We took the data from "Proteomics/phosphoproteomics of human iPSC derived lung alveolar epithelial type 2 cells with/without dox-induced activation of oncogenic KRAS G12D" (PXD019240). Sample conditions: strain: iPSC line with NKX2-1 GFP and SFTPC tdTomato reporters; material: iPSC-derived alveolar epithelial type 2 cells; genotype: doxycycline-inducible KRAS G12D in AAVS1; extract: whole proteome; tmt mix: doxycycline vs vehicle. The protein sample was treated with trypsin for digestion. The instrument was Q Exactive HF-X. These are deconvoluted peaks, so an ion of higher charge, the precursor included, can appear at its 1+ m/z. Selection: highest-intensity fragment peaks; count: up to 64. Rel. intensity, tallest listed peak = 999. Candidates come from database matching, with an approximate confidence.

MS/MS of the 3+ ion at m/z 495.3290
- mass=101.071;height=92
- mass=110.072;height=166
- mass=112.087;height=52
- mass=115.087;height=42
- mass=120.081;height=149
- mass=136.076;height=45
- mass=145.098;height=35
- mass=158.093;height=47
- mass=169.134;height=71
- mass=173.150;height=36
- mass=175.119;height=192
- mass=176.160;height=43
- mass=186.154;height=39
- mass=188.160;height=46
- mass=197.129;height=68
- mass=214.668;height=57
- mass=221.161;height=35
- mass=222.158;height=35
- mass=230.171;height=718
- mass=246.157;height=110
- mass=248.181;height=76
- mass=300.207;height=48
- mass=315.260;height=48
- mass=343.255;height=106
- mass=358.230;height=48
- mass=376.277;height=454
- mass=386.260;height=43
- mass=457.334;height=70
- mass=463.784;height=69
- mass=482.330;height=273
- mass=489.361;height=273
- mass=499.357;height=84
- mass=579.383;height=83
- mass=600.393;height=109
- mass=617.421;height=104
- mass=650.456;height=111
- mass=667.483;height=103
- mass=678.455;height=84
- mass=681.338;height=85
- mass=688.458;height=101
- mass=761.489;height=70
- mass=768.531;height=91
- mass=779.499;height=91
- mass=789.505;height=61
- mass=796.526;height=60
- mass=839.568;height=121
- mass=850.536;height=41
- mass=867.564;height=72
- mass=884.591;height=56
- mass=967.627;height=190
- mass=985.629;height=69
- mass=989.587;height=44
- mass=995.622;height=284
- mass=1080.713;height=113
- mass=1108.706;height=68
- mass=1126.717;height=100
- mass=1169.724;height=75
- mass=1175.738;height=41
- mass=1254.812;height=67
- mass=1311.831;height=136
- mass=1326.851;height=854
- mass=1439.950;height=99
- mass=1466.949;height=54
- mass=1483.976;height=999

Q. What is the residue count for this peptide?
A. The peptide is 9 residues long.

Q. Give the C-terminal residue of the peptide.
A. Lysine, symbol K.

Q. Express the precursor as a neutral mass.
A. 1482.965 Da, obtained as 3 × (m/z − 1.00728).

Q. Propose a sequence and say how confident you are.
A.
* [+229.1629]-LRPVTAQLK[+229.1629] (confidence 0.99)

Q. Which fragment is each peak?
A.
y(1) 376.277
y(2) 489.361
y(3) 617.421
y(4) 688.458
y(5) 789.505
y(7) 985.629
b(1) 343.255
b(2) 499.357
b(5) 796.526
b(6) 867.564
b(7) 995.622
b(8) 1108.706
y(3)-NH3 600.393
b(2)-NH3 482.330
b(3)-NH3 579.383
b(4)-NH3 678.455
b(5)-NH3 779.499
b(6)-NH3 850.536
a(1) 315.260
a(5) 768.531
a(6) 839.568
a(7) 967.627
a(8) 1080.713
parent 1483.976
imm. Q 101.071
imm. R-NH3 112.087
intact tag 230.171

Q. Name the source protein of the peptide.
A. Dedicator of cytokinesis protein 6 (DOCK6, Q96HP0), residues 489 to 497.

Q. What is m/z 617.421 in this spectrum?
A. At m/z 617.421 the ion is y(3), which denotes the last 3 residues (QLK), charge 1+.